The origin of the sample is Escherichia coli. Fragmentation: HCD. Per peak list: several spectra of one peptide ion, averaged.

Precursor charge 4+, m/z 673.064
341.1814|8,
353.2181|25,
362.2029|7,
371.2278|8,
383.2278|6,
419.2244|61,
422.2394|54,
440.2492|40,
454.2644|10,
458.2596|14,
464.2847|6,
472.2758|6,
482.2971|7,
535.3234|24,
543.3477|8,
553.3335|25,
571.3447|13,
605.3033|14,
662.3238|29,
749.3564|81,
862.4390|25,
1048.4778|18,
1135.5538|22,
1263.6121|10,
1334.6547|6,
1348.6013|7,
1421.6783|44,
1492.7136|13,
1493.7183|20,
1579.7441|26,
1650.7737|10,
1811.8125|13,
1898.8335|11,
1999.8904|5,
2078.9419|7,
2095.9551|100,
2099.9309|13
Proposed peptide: VASISLPTS[+79.9663]CASAGTQC[+57.0215]LISGWGNTK
Certainty: 50%
Close rivals: VASISLPT[+79.9663]SCASAGTQC[+57.0215]LISGWGNTK (confidence 35%); VASISLPTSCAS[+79.9663]AGTQC[+57.0215]LISGWGNTK (confidence 10%)
Localization is not certain.
What each peak is for the leading candidate:
ion	m/z
b4-H2O	353.2181
y3	362.2029
b4	371.2278
y4	419.2244
b5-H2O	440.2492
b5	458.2596
a6	543.3477
b6-H2O	553.3335
b6	571.3447
y5	605.3033
y6	662.3238
y7	749.3564
y8	862.4390
y10	1135.5538
y11	1263.6121
y13	1421.6783
y14	1492.7136
y14 13C	1493.7183
y15	1579.7441
y16	1650.7737